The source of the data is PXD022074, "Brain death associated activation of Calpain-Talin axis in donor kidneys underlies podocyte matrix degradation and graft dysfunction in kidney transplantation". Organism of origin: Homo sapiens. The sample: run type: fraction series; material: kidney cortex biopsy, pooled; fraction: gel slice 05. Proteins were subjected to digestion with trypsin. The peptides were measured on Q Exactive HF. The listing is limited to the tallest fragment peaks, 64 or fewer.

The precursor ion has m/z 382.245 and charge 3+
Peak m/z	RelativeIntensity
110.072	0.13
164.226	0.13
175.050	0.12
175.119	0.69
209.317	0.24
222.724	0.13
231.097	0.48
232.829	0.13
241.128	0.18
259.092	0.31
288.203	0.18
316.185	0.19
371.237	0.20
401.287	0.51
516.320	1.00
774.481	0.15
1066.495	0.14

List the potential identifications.
1. ITRYPLLIR, 99%

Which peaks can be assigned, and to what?
175.12 y1 | 288.20 y2 | 316.19 b5^2+ | 371.24 b3 | 401.29 y3 | 516.32 y8^2+ | 774.48 y6